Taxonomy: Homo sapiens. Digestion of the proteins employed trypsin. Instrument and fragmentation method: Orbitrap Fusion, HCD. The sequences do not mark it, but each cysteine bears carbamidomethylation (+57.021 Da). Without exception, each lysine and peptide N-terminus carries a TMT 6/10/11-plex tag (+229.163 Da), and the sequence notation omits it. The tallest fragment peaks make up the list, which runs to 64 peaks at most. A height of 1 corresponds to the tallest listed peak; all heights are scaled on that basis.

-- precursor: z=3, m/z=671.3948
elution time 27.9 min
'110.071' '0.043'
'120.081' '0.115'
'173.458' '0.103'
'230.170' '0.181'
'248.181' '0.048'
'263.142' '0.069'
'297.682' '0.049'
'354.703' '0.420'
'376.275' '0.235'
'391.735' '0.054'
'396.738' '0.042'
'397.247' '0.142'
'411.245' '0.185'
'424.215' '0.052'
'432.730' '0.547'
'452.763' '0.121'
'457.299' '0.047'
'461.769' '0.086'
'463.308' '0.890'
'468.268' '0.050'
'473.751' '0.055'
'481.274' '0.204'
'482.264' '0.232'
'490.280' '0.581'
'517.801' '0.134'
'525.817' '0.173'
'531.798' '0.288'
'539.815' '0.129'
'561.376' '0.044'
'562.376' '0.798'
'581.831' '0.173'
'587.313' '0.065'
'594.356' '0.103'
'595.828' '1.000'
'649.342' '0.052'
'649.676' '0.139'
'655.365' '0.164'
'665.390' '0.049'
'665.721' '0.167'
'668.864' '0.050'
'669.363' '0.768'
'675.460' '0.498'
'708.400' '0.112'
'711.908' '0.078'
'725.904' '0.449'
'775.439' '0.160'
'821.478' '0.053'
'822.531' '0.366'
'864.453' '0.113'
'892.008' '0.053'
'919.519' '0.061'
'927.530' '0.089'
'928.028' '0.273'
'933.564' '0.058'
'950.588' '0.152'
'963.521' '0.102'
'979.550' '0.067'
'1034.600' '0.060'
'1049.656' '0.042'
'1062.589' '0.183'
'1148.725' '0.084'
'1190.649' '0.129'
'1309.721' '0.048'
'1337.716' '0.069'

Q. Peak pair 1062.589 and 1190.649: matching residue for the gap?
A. The spacing of 128.060 matches glutamine (Q), whose residue mass is 128.059.

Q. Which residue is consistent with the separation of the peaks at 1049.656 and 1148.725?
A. A residue mass of 99.068, that of valine (V), matches the observed gap of 99.069.

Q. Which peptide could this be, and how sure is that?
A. HRPEDVVQFLVSK
Confidence: very high
Other candidates: none close

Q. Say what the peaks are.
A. 110.071: imm(H), 120.081: imm(F), 230.170: whole tag, 376.275: y(1)+, 424.215: b(5)-NH3++, 432.730: b(5)++, 463.308: y(2)+, 473.751: b(6)-NH3++, 482.264: b(6)++, 531.798: b(7)++, 562.376: y(3)+, 587.313: b(8)-NH3++, 595.828: b(8)++, 665.390: p-H2O+++, 665.721: p-NH3+++, 669.363: b(9)++, 675.460: y(4)+, 725.904: b(10)++, 775.439: b(11)++, 822.531: y(5)+, 864.453: b(5)+, 933.564: y(6)-NH3+, 950.588: y(6)+, 963.521: b(6)+, 1034.600: a(7)+, 1049.656: y(7)+, 1062.589: b(7)+, 1148.725: y(8)+, 1190.649: b(8)+, 1309.721: a(9)+, 1337.716: b(9)+

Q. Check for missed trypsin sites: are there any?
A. No missed sites.